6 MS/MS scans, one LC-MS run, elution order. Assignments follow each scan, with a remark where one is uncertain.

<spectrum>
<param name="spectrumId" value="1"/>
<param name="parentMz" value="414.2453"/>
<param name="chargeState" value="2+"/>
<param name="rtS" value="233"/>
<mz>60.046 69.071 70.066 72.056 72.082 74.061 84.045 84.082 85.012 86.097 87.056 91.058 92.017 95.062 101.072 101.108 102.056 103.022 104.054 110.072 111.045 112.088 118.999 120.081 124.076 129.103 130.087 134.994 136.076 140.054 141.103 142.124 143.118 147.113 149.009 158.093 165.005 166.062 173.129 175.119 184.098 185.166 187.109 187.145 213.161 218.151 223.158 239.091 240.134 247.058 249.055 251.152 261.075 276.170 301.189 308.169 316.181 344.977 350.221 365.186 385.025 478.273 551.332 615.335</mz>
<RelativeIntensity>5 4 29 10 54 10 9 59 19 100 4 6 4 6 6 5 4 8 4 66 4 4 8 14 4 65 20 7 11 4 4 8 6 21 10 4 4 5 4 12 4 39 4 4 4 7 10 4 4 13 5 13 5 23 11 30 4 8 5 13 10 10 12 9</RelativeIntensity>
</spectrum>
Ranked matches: {"VIHIM[+15.9949]AK": 0.98}
Peak assignments: immonium V 72.08, immonium K-NH3 84.08, immonium L/I 86.10, immonium K 101.11, immonium M 104.05, immonium H 110.07, y1-H2O+ 129.10, y1-NH3+ 130.09, y1+ 147.11, a2+ 185.17, b2+ 213.16, y2+ 218.15, int(IH-CO) 223.16, int(IH) 251.15, y5-CH4SO++ 276.17, y3-CH4SO+ 301.19, y5++ 308.17, b3+ 350.22, y3+ 365.19, y4+ 478.27, y5-CH4SO+ 551.33, y5+ 615.34

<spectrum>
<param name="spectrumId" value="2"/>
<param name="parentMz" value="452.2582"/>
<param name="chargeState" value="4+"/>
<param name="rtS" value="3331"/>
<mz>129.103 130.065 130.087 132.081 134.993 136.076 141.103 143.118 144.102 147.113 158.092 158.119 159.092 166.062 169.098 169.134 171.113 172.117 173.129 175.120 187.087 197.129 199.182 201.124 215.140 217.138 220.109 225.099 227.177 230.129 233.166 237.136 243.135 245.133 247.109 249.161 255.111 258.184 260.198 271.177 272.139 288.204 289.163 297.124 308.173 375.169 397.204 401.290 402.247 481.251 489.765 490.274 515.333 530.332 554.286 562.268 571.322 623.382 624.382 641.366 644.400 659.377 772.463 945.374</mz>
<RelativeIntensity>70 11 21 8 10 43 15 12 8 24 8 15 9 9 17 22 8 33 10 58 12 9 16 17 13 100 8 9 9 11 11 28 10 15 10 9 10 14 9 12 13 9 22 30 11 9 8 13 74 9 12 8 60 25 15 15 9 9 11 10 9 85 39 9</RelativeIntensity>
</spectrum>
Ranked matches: {"VHAKPYNPAEALLLNR": 0.99}
Peak assignments: immonium Y 136.08, y1-NH3+ 158.09, y1+ 175.12, b2+ 237.14, y2-NH3+ 272.14, y2+ 289.16, b3+ 308.17, int(PYN) 375.17, b7-NH3++ 397.20, y3+ 402.25, b9-NH3++ 481.25, b9++ 489.77, y4+ 515.33, b10++ 554.29

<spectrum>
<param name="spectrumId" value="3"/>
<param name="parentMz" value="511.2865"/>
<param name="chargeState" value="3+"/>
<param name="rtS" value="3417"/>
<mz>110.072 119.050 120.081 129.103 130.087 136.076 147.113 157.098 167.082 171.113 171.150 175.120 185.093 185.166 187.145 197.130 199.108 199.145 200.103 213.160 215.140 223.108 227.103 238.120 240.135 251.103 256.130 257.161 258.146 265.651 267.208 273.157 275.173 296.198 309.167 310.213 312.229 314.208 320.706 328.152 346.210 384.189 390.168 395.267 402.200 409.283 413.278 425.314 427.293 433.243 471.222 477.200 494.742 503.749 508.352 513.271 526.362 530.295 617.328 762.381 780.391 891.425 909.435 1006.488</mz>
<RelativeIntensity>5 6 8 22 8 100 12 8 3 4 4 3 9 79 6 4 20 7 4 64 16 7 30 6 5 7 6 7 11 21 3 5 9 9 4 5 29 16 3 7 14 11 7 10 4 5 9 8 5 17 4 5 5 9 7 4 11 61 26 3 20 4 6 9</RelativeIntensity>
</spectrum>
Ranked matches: {"IVVITPEYSPSAQK": 0.50, "LVVITPEYSPSAQK": 0.50}
Mass alone cannot separate the I and L versions.
Peak assignments for the leading candidate: y1-H2O+ 129.10, y1-NH3+ 130.09, immonium Y 136.08, y1+ 147.11, int(SP-CO) 157.10, int(SP-H2O) 167.08, int(TP-CO) 171.11, int(VV-CO) 171.15, int(SP) 185.09, a2+ 185.17, int(IT-CO) 187.15, int(IT-H2O) 197.13, int(TP) 199.11, int(VV) 199.15, int(AQ) 200.10, b2+ 213.16, int(IT) 215.14, int(YS-CO) 223.11, int(PE) 227.10, int(PSA-H2O) 238.12, int(YS) 251.10, int(PSA) 256.13, y2-H2O+ 257.16, y2-NH3+ 258.15, y5++ 265.65, y2+ 275.17, int(VIT-H2O) 296.20, y6++ 309.17, b3+ 312.23, int(VIT) 314.21, int(TPE) 328.15, y3+ 346.21, int(PSAQ) 384.19, int(PEY) 390.17, int(VVIT) 413.28, b4+ 425.31, y4+ 433.24, int(PEYS) 477.20, y9-H2O++ 494.74, y9++ 503.75, b5-H2O+ 508.35, y5-NH3+ 513.27, b5+ 526.36, y5+ 530.30, y6+ 617.33, y7-H2O+ 762.38, y7+ 780.39, y8-H2O+ 891.43, y8+ 909.44, y9+ 1006.49

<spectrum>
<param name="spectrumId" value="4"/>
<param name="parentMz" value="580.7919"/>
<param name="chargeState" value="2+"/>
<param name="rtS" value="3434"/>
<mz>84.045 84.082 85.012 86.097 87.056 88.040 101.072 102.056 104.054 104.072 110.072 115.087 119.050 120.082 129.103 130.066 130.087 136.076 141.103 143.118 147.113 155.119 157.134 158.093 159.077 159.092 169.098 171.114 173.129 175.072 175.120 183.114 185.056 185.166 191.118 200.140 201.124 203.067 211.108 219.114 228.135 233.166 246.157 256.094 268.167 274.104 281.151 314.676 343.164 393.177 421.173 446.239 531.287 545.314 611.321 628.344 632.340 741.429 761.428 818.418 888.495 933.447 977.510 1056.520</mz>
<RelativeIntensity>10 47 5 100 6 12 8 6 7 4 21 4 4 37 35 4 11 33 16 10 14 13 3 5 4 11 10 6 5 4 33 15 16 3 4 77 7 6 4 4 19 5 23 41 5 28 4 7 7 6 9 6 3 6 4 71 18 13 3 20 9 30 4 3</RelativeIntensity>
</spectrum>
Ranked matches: {"NIDWSVAEAR": 0.99}
Peak assignments: immonium E-H2O 84.05, immonium L/I 86.10, a1+ 87.06, immonium D 88.04, immonium E 102.06, y1-NH3+ 158.09, immonium W 159.09, y1+ 175.12, a2+ 200.14, b2-NH3+ 211.11, b2+ 228.14, y2+ 246.16, b3+ 343.16, y4+ 446.24, y6+ 632.34, y7+ 818.42, y8+ 933.45
Likely interfering peptide: DSAFIPAVGER (2+), giving b2+ 203.07, b3+ 274.10, b4+ 421.17, y6+ 628.34, y7+ 741.43, y8+ 888.50

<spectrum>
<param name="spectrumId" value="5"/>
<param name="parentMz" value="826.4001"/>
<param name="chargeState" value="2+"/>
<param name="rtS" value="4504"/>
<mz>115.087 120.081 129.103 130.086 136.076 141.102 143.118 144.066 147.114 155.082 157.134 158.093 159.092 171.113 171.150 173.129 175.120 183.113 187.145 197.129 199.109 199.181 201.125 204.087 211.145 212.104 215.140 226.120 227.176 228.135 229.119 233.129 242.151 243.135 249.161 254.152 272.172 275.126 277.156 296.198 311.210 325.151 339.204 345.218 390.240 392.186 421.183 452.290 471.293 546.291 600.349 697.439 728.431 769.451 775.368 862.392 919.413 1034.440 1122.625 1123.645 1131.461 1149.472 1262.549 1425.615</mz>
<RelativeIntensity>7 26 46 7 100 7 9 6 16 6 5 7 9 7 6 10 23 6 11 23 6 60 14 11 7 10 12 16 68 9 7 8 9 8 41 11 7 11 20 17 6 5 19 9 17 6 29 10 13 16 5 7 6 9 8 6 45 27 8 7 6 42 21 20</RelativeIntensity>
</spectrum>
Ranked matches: {"ILYLDDGSNDREEL": 0.99}
Peak assignments: immonium Y 136.08, a2+ 199.18, int(LD-CO) 201.13, b2+ 227.18, int(LD) 229.12, y2-H2O+ 243.14, int(LY-CO) 249.16, int(LY) 277.16, b3+ 390.24, y4+ 546.29, y6+ 775.37, y7+ 862.39, y8+ 919.41, y9+ 1034.44, y10-H2O+ 1131.46, y10+ 1149.47, y11+ 1262.55, y12+ 1425.62

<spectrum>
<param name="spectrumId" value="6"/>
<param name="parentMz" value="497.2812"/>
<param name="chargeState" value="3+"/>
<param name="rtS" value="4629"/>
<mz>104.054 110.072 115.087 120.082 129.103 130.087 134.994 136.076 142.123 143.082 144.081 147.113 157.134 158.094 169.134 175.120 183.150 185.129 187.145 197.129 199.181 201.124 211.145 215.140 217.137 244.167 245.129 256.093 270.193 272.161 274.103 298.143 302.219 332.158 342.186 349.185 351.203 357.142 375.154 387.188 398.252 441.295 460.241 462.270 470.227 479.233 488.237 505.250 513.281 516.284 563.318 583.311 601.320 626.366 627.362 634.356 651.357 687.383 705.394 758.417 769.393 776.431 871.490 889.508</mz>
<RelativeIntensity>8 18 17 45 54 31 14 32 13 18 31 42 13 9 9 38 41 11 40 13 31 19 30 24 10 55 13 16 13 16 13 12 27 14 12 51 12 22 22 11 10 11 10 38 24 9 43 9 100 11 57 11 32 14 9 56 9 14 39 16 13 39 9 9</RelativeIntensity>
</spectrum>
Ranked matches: {"ITDSAIIAAATLSSR": 0.99}
Peak assignments: y1-NH3+ 158.09, y1+ 175.12, a2+ 187.15, b2-H2O+ 197.13, b2+ 215.14, y2-NH3+ 245.13, int(DSA-H2O) 256.09, int(SAI) 272.16, int(DSA) 274.10, y3-NH3+ 332.16, y3+ 349.19, int(TDSA) 375.15, int(DSAI) 387.19, a5+ 460.24, y4+ 462.27, b5-H2O+ 470.23, b5+ 488.24, y5+ 563.32, b6-H2O+ 583.31, b6+ 601.32, y6+ 634.36, y7-H2O+ 687.38, y7+ 705.39, y8-H2O+ 758.42, y8+ 776.43, y9+ 889.51
Likely interfering peptide: RLQDIPIMYLPK (3+), giving y1+ 147.11, y2+ 244.17, b2+ 270.19, b3+ 398.25, b4+ 513.28, b5+ 626.37, y5+ 651.36

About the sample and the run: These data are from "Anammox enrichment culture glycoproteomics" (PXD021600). The study's record names Candidatus Kuenenia stuttgartensis and Candidatus Brocadia sapporoensis. Cleaved with trypsin. Instrument: Q Exactive; fragmentation: HCD.